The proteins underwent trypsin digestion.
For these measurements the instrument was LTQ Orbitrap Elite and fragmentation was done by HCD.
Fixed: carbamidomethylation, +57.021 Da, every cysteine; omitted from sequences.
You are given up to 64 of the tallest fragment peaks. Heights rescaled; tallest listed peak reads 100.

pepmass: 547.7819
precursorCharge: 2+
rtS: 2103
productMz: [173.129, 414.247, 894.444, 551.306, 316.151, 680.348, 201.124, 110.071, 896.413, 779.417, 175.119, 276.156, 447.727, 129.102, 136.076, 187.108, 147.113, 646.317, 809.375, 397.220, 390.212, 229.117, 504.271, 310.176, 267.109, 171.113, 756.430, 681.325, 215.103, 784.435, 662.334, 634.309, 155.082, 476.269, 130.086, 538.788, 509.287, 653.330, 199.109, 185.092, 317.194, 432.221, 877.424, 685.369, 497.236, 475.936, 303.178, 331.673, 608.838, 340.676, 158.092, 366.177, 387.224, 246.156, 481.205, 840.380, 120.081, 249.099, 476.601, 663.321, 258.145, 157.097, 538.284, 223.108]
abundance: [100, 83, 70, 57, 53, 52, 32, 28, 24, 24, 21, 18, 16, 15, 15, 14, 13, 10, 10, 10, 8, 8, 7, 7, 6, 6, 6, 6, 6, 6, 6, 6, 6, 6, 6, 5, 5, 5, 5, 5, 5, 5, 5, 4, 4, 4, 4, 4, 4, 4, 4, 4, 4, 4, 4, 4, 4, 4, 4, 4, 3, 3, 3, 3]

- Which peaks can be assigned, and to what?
  175.119 y1, 246.156 y2, 317.194 y3, 414.247 y4, 551.306 y5, 276.156 y5(2+), 680.348 y6, 340.676 y6(2+), 779.417 y7, 390.212 y7(2+), 894.444 y8, 447.727 y8(2+), 504.271 y9(2+), 201.124 b2, 316.151 b3, 681.325 b6, 158.092 y1-NH3, 397.220 y4-NH3, 662.334 y6-H2O, 331.673 y6-H2O(2+), 877.424 y8-NH3, 173.129 a2, 653.330 a6, 187.108 DV-CO internal, 215.103 DV internal, 229.117 LD internal, 249.099 EH-H2O internal, 267.109 EH internal, 366.177 VEH internal, 481.205 DVEH internal, 110.071 H immonium

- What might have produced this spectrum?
  SLDVEHPAAR (prob. 99%)

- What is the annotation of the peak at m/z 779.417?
  The peak at m/z 779.417 is the ion y7, which here means the last 7 residues (VEHPAAR), charge 1+.

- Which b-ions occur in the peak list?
  b2, b3 and b6.